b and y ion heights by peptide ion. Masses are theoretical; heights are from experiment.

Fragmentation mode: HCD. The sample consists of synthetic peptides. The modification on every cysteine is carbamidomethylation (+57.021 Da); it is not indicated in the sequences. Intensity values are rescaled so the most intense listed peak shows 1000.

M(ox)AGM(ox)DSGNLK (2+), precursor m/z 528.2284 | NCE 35
147.113   694 (y1)
219.080   661 (b2)
260.197   236 (y2)
276.101   106 (b3)
431.261   218 (y4)
454.711   72 (y9++)
518.293   643 (y5)
633.320   737 (y6)
780.356   284 (y7)
837.377   1000 (y8)
908.414   298 (y9)

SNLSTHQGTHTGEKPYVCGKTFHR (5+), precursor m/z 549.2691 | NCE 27
175.119   135 (y1)
202.082   1000 (b2)
280.651   79 (y4++)
312.178   43 (y2)
315.166   127 (b3)
373.209   31 (y6++)
422.213   179 (y10+++)
453.224   88 (y7++)
459.246   57 (y3)
464.912   23 (y11+++)
502.758   63 (y8++)
526.933   68 (y13+++)
560.294   125 (y4)
560.616   120 (y14+++)
584.290   72 (y9++)
606.302   80 (y15+++)
632.816   309 (y10++)
639.984   31 (y16+++)
658.992   89 (y17+++)
675.805   29 (b13++)
696.864   28 (y11++)
701.678   152 (y18+++)
728.348   23 (b20+++)
739.853   50 (b14++)
745.410   43 (y6)
747.364   127 (y19+++)
781.047   36 (y20+++)
789.896   70 (y13++)
810.057   94 (y21+++)
811.053   22 (b22+++)
840.420   54 (y14++)
905.441   58 (y7)

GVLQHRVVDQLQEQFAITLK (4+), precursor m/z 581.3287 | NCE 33
147.113   84 (y1)
157.097   26 (b2)
260.197   81 (y2)
270.181   25 (b3)
346.204   32 (b6++)
346.721   20 (y6++)
361.245   213 (y3)
395.738   25 (b7++)
398.240   6 (b4)
415.907   9 (b11+++)
445.272   50 (b8++)
474.329   135 (y4)
501.607   21 (b13+++)
502.785   266 (b9++)
535.299   19 (b5)
544.294   21 (b14+++)
545.366   245 (y5)
566.815   1000 (b10++)
623.357   375 (b11++)
687.386   233 (b12++)
691.400   39 (b6)
692.434   325 (y6)
751.907   120 (b13++)
790.468   16 (b7)
815.937   80 (b14++)
816.454   58 (y14++)
820.493   105 (y7)
889.537   25 (b8)
949.535   111 (y8)
1004.564   65 (b9)
1077.594   14 (y9)
1132.622   41 (b10)
1245.706   27 (b11)

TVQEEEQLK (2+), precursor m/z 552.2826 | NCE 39
147.113   1000 (y1)
201.123   815 (b2)
260.197   766 (y2)
329.182   104 (b3)
388.255   400 (y3)
517.298   413 (y4)
646.341   497 (y5)
775.383   426 (y6)
903.442   306 (y7)

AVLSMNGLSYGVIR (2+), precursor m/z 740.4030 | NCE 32
171.113   511 (b2)
175.119   160 (y1)
284.197   179 (b3)
288.203   112 (y2)
371.229   155 (b4)
387.271   29 (y3)
444.293   194 (y4)
502.269   23 (b5)
555.292   17 (y10++)
607.356   191 (y5)
616.312   27 (b6)
655.350   97 (y12++)
673.334   24 (b7)
694.388   648 (y6)
704.884   15 (y13++)
786.418   14 (b8)
807.472   214 (y7)
864.494   667 (y8)
978.537   1000 (y9)
1093.535   13 (b11)
1109.577   588 (y10)
1196.609   780 (y11)
1309.693   298 (y12)

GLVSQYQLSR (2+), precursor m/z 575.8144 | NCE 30
171.113   499 (b2)
175.119   305 (y1)
262.151   167 (y2)
270.181   225 (b3)
357.213   76 (b4)
375.235   140 (y3)
397.711   81 (y6++)
441.227   40 (y7++)
485.272   71 (b5)
490.762   129 (y8++)
503.294   176 (y4)
547.304   66 (y9++)
666.357   515 (y5)
794.416   193 (y6)
881.448   1000 (y7)
980.516   180 (y8)

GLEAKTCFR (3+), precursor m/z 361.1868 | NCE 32
171.113   111 (b2)
175.119   150 (y1)
292.136   8 (y4++)
322.187   114 (y2)
356.184   115 (y5++)
391.703   46 (y6++)
456.224   18 (y7++)
482.218   355 (y3)
583.266   1000 (y4)
711.361   174 (y5)
782.398   26 (y6)